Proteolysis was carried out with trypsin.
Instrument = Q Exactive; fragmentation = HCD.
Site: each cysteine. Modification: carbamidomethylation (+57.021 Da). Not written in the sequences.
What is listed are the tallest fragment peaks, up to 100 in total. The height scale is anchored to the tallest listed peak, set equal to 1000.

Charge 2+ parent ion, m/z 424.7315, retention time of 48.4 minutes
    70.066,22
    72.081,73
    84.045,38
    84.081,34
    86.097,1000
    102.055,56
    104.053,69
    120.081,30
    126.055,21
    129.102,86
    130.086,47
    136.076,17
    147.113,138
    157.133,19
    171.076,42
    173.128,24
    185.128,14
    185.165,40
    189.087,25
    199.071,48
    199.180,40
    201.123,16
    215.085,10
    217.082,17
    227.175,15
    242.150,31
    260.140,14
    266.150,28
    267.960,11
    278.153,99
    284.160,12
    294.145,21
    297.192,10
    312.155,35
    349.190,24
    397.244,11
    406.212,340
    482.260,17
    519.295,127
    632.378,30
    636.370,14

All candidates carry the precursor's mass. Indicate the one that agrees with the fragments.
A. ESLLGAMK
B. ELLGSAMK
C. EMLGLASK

A, peptide ESLLGAMK. Matched b and y ions by option: 7 for A, 3 for B and 1 for C.

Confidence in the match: secure
Marked peaks: 86.097 is imm. L/I, 406.212 is y4, 147.113 is y1, 519.295 is y5, 278.153 is y2, 129.102 is y1-H2O, 104.053 is imm. M, 102.055 is a1, 199.071 is b2-H2O, 130.086 is y1-NH3, 199.180 is LL-CO internal, 84.045 is imm. E-H2O, 312.155 is b3-H2O, 84.081 is imm. K-NH3, 242.150 is LGA internal, 632.378 is y6, 189.087 is a2, 349.190 is y3, 173.128 is SL-CO internal, 217.082 is b2, 482.260 is b5-H2O, 201.123 is SL internal, 227.175 is LL internal, 260.140 is y2-H2O